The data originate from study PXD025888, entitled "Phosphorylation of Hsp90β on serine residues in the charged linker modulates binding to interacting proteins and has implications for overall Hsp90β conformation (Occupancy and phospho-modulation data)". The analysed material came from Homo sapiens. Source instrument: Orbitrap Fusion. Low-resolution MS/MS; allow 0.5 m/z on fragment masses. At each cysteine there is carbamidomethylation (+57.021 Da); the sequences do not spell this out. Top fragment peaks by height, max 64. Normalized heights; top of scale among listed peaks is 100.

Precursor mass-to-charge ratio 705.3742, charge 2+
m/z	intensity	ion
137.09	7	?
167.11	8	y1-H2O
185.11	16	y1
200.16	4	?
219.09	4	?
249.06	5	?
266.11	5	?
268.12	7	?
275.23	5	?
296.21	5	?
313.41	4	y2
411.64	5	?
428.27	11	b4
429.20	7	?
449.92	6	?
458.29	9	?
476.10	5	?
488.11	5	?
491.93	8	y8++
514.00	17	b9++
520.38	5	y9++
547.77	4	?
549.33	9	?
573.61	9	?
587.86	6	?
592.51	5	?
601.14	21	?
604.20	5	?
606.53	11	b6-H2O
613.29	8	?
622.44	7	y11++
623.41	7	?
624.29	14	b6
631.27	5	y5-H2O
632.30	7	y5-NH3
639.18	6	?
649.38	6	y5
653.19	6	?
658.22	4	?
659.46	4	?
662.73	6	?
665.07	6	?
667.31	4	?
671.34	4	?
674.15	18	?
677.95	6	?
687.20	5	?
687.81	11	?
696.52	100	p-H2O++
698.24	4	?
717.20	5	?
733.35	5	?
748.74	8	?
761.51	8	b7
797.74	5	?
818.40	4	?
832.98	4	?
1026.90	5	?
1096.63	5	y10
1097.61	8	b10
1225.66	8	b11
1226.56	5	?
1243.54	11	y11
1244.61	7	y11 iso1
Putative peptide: R[Label:13C(6)15N(4)]FGGPVHHQAQR[Label:13C(6)15N(4)]
P(correct): 0.99
Runners-up: none close
Calculated mass: 1408.7339 Da; Error: -0.1 ppm; Intensity explained: 49%; Species: Homo sapiens; Measured neutral mass: 1408.734 Da; Order not fixed by the main ion series: P5-V6, H8-Q9